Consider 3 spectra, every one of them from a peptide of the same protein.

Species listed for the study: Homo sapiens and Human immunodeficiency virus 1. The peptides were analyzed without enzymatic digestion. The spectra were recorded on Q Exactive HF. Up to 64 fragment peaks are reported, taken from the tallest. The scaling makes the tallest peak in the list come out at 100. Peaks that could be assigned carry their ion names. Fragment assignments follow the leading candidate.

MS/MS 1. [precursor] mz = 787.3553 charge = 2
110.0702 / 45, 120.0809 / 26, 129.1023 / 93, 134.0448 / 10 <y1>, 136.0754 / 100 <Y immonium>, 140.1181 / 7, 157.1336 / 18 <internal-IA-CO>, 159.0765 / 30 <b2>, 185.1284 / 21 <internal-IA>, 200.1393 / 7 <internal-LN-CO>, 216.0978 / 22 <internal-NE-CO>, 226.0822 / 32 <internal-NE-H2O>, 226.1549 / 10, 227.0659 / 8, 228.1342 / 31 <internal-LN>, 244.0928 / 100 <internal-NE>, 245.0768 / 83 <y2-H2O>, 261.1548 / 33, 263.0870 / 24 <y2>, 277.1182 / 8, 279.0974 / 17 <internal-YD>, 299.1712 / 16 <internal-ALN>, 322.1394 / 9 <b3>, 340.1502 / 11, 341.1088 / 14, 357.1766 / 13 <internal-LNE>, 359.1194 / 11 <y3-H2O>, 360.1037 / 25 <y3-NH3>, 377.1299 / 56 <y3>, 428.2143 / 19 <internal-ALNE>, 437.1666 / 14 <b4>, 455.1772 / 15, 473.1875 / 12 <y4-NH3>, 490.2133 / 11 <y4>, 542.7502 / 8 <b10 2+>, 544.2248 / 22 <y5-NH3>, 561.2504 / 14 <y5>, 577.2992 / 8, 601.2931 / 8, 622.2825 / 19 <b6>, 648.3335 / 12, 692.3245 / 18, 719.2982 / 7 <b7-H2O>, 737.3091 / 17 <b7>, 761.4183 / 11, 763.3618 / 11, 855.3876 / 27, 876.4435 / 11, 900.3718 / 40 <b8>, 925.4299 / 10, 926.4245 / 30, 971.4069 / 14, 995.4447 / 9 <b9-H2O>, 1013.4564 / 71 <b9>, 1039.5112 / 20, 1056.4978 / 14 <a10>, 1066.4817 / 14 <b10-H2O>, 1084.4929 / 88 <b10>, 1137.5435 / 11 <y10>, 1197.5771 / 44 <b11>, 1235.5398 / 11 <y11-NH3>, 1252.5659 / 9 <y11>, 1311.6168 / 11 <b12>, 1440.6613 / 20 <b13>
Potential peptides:
1. SAYDGKDYIALNED | 99%

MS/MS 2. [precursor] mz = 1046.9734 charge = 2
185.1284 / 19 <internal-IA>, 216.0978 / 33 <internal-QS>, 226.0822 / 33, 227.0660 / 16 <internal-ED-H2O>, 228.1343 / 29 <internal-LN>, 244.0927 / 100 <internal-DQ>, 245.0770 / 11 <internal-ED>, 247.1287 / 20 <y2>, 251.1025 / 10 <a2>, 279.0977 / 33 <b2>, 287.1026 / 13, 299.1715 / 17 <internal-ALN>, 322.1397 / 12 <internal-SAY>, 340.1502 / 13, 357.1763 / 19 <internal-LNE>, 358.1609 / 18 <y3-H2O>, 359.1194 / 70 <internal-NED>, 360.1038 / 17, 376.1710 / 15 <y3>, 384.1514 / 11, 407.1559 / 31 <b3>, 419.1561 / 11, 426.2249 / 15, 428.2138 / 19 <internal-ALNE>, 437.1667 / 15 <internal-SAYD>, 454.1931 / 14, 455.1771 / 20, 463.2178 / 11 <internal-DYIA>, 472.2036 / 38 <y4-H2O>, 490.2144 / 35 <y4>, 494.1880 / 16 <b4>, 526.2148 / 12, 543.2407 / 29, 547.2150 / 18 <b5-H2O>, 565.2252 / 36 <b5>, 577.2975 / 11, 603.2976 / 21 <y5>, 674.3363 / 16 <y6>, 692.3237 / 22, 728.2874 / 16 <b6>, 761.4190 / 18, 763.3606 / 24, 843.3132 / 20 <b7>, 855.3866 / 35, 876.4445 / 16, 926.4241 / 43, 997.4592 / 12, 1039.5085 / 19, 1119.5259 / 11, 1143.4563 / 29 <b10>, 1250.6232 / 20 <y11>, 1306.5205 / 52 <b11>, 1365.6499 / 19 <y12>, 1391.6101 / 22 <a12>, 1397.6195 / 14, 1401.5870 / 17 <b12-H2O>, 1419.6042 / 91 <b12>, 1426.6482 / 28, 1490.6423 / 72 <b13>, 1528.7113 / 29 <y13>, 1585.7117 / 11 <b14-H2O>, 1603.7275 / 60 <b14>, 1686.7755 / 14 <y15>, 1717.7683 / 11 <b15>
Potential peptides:
1. YDQSAYDGKDYIALNEDL | 99%

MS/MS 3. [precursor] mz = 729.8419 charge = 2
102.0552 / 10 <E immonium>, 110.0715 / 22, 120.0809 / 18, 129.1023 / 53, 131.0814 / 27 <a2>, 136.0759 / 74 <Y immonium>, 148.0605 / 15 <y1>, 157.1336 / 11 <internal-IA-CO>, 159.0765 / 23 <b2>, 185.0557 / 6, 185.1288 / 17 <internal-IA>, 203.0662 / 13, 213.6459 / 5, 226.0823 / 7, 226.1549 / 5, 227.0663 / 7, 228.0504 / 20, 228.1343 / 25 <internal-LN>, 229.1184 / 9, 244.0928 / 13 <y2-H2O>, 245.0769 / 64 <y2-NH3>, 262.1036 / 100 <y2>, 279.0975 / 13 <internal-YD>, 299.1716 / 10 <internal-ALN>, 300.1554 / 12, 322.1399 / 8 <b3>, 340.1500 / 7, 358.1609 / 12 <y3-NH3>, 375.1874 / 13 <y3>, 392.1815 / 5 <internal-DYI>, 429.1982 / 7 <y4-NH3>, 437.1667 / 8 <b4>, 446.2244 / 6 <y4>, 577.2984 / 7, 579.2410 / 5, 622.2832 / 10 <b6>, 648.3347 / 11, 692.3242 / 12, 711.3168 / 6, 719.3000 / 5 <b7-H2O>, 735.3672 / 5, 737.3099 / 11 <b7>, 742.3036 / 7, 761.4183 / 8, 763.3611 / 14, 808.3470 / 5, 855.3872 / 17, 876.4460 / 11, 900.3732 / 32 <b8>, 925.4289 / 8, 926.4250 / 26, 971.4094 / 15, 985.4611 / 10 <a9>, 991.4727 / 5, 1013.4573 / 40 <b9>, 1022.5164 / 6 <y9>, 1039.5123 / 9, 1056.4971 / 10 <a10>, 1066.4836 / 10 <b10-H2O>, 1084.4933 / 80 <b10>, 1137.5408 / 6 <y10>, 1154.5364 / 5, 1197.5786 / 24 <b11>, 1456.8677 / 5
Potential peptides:
1. SAYDGKDYIALNE | 99%

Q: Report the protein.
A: HLA class I histocompatibility antigen, C alpha chain (HLA-C, P10321, Homo sapiens).

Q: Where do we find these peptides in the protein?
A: YDQSAYDGKDYIALNEDL (137-154), SAYDGKDYIALNE (140-152), SAYDGKDYIALNED (140-153).

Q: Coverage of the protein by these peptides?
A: Of the 366 residues in the protein, the peptides cover 18, or 5%.